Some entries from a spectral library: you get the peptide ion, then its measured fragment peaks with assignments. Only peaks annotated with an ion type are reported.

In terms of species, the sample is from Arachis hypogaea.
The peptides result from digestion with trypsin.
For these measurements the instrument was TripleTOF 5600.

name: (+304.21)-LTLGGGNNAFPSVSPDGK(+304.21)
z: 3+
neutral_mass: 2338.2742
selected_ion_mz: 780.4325
| mz | Rel. Int. | annotation |
| --- | --- | --- |
| 418.295 | 9999 | b1+ |
| 720.413 | 6991 | y4+ |
| 451.314 | 6587 | y1+ |
| 1031.575 | 5872 | b8+ |
| 1090.612 | 5330 | y8+ |
| 1102.612 | 4620 | b9+ |
| 807.459 | 4612 | y5+ |
| 305.212 | 4201 | tag ion |
| 508.336 | 4188 | y2+ |
| 917.521 | 4070 | b7+ |
| 689.443 | 3210 | b4+ |
| 519.350 | 3072 | b2+ |
| 623.367 | 2966 | y3+ |
| 1249.671 | 2378 | b10+ |
| 1074.624 | 2304 | a9+ |
| 803.498 | 2097 | b6+ |
| 390.298 | 2035 | a1+ |
$$$$
Certainty: 0.99

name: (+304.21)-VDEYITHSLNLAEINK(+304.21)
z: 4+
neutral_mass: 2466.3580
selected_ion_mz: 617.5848
| mz | Rel. Int. | annotation |
| --- | --- | --- |
| 1476.756 | 9999 | b10+ |
| 565.358 | 7665 | y2+ |
| 451.316 | 6293 | y1+ |
| 110.071 | 5795 | immonium H |
| 519.304 | 5678 | b2+ |
| 811.405 | 4416 | b4+ |
| 648.351 | 4389 | b3+ |
| 1231.622 | 3838 | b8-H2O+ |
| 404.277 | 3757 | b1+ |
| 1249.629 | 3613 | b8+ |
| 1025.560 | 3437 | b6+ |
| 1589.837 | 2600 | b11+ |
| 1007.524 | 2588 | b6-H2O+ |
| 136.076 | 2566 | immonium Y |
| 1344.688 | 2142 | b9-H2O+ |
| 305.213 | 2114 | tag ion |
| 783.414 | 1782 | a4+ |
| 924.510 | 1738 | b5+ |
| 1162.600 | 1614 | b7+ |
| 239.114 | 1424 | TH internal |
| 1448.756 | 1274 | a10+ |
| 1221.644 | 1219 | a8+ |
| 215.138 | 1218 | IT internal |
| 225.099 | 1144 | HS internal |
| 548.333 | 1124 | y2-NH3+ |
| 795.441 | 1035 | b11++ |
| 1561.840 | 1030 | a11+ |
| 228.132 | 900 | LN internal |
| 672.872 | 826 | b9-H2O++ |
| 452.221 | 768 | HSLN internal |
| 807.491 | 718 | y4+ |
$$$$
Certainty: 0.99